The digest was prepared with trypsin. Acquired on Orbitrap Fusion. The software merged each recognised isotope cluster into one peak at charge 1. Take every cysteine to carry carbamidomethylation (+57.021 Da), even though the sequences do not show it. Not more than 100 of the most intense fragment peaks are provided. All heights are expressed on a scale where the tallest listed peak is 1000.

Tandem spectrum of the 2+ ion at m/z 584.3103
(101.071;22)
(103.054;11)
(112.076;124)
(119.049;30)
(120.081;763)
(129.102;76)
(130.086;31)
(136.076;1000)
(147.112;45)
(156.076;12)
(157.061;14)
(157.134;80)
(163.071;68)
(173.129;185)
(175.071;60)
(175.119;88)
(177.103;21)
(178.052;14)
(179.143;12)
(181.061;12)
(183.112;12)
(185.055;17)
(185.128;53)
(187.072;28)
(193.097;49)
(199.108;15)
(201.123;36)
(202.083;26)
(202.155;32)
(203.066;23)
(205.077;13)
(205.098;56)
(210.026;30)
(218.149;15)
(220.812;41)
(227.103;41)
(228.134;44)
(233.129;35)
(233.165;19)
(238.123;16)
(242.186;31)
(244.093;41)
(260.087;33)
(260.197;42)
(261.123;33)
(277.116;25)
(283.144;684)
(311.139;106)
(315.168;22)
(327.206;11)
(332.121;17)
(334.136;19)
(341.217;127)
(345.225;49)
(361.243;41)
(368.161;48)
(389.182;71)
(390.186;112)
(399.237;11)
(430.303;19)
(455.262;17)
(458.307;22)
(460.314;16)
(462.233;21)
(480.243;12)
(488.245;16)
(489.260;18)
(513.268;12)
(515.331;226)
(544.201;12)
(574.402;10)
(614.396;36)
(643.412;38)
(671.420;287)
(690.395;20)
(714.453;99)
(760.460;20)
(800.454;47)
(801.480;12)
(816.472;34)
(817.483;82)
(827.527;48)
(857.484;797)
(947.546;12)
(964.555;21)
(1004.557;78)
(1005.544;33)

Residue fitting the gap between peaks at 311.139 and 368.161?
The two peaks differ by 57.022; this matches glycine (G), residue mass 57.021.

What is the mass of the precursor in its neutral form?
Using (m/z − 1.00728) × 2, the mass is 1166.606 Da.

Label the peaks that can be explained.
120.081 (imm. F); 136.076 (imm. Y); 157.134 (IA-CO internal); 175.119 (y1); 177.103 (FG-CO internal); 185.128 (IA internal); 187.072 (GE internal); 205.098 (FG internal); 244.093 (GEG internal); 283.144 (a2); 311.139 (b2); 327.206 (GVGI internal); 341.217 (VGIA internal); 345.225 (y3); 368.161 (b3); 458.307 (y4); 515.331 (y5); 614.396 (y6); 671.420 (y7); 857.484 (y9); 1004.557 (y10)

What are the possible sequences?
YFGEGVGIAVR
Est. probability: 99%

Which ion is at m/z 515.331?
m/z 515.331 = y5; the last 5 residues (GIAVR), charge 1+.

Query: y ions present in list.
y1, y3, y4, y5, y6, y7, y9 and y10.

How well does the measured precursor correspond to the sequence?
Taking 584.3115 as the calculated m/z, the error equals -2.0 ppm.

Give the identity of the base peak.
mz=136.076; ion=imm. Y; description=the immonium ion of tyrosine